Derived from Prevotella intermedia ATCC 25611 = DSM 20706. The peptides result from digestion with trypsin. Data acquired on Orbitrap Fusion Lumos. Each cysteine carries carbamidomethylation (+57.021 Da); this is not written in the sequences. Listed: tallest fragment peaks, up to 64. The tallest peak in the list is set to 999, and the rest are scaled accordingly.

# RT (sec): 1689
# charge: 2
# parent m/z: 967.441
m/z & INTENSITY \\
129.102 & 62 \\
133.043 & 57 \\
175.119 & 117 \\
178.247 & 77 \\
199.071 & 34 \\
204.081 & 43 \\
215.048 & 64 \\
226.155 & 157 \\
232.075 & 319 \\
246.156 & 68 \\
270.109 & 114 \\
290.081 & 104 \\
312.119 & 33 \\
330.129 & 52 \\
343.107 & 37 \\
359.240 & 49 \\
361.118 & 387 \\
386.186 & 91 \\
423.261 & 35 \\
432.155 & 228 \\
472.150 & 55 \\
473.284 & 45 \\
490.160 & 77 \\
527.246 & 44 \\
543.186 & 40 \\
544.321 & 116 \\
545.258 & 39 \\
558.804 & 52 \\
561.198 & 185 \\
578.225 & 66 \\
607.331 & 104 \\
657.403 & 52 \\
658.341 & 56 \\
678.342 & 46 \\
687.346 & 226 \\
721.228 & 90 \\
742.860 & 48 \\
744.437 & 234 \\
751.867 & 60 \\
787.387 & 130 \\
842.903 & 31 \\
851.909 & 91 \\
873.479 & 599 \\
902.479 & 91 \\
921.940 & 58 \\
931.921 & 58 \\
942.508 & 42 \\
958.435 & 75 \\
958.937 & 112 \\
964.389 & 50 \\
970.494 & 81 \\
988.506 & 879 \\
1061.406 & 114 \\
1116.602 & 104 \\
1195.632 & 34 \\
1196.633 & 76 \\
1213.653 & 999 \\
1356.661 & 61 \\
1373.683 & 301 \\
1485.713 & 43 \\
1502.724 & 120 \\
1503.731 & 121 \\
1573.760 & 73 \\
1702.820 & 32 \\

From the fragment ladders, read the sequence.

Precursor m/z = 967.441, charge = 2+, neutral mass = 1932.867 Da.

y series, read from the C-terminus, beginning at water plus a proton (19.018):
y1 175.119: +156.101 = R
y2 246.156: +71.037 = A
y3 359.240: +113.084 = L/I
y4 473.284: +114.044 = N
y5 544.321: +71.037 = A
y6 657.403: +113.082 = L/I
y7 744.437: +87.034 = S
y8 873.479: +129.042 = E
y9 988.506: +115.027 = a mass that would fit D
y10 1116.602: +128.096 = K
y11 1213.653: +97.051 = P
y12 1373.683: +160.030 = C(+57.02)
y13 1502.724: +129.041 = E
y14 1573.760: +71.036 = A
y15 1702.820: +129.060 = E
Last y ion to MH+: 231.05 = tentatively A + C(+57.02), order unknown

Here is the b series, read from the N-terminus and starting from a proton (1.007):
b2 232.075: +231.068 = tentatively A + C(+57.02), order unknown
b3 361.118: +129.043 = E
b4 432.155: +71.037 = A
b5 561.198: +129.043 = E
b6 721.228: +160.030 = C(+57.02)
b? 1061.406: +340.178 = a gap, left open

Combined: [231.068]EAECPK[115.027]ESLANLAR. These steps give only the mass of each gap. Read L as L or I.

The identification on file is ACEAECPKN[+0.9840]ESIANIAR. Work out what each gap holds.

Gap 231.068 -> AC[+57.0215] (231.068)
Gap 115.027 -> N[+0.9840] (115.027)
Peptide mass: 1932.867 Da (calculated).

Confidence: near certain, 99%
Ion assignments: imm. C(cam) at 133.04; y1 at 175.12; a2 at 204.08; int. PK at 226.16; b2 at 232.08; y2 at 246.16; int. CE at 290.08; int. EAE-H2O at 312.12; int. EAE at 330.13; b3-H2O at 343.11; y3 at 359.24; b3 at 361.12; int. CPK at 386.19; b4 at 432.16; y4 at 473.28; int. CEAE at 490.16; b5-H2O at 543.19; y5 at 544.32; y10 2+ at 558.80; b5 at 561.20; y11 2+ at 607.33; y6 at 657.40; y12-H2O 2+ at 678.34; y12 2+ at 687.35; b6 at 721.23; y13-H2O 2+ at 742.86; y7 at 744.44; y13 2+ at 751.87; y14 2+ at 787.39; y15-H2O 2+ at 842.90; y15 2+ at 851.91; y8 at 873.48; y16 2+ at 931.92; precursor-H2O 2+ at 958.44; precursor-NH3 2+ at 958.94; y9-H2O at 970.49; y9 at 988.51; b9 at 1061.41; y10 at 1116.60; y11-NH3 at 1196.63; y11 at 1213.65; y12-NH3 at 1356.66; y12 at 1373.68; y13-NH3 at 1485.71; y13 at 1502.72; y13 isotope at 1503.73; y14 at 1573.76; y15 at 1702.82